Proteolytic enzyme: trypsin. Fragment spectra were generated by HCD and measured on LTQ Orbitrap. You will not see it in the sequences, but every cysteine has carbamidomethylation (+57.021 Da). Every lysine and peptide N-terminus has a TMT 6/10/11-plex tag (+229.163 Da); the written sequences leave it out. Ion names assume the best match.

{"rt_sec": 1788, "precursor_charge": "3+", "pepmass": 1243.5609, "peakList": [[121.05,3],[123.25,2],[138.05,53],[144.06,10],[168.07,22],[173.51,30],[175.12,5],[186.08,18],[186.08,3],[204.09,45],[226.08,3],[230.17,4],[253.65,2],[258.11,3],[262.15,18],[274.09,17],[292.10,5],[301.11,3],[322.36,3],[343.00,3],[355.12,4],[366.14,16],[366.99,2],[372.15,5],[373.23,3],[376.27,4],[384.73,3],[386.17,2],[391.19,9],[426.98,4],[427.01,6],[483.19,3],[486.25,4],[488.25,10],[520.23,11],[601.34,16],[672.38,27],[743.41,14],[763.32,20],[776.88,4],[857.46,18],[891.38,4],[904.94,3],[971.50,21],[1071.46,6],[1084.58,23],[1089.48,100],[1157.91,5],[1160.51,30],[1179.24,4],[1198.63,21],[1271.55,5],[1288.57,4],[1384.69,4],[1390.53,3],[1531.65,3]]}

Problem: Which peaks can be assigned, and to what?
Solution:
m/z 175.12: y(1)
m/z 230.17: tag ion
m/z 258.11: internal-QE
m/z 262.15: y(2)
m/z 301.11: internal-NGE
m/z 372.15: internal-QEN
m/z 386.17: internal-QQE
m/z 391.19: y(3)
m/z 488.25: b(2)
m/z 520.23: y(4)
m/z 601.34: b(3)
m/z 672.38: b(4)
m/z 743.41: b(5)
m/z 763.32: y(6)
m/z 857.46: b(6)
m/z 891.38: y(7)
m/z 971.50: b(7)
m/z 1071.46: y(9)-H2O
m/z 1084.58: b(8)
m/z 1089.48: y(9)
m/z 1160.51: y(10)
m/z 1198.63: b(9)
m/z 1271.55: y(11)-NH3
m/z 1288.57: y(11)
m/z 1384.69: b(11)
m/z 1531.65: y(14)

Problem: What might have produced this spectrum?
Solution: EELAANNLNGENAQQENEGGEQAPTQNEEESR
Conf.: 99%
Other possibilities: none

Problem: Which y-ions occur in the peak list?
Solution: y1, y2, y3, y4, y6, y7, y9, y10, y11 and y14.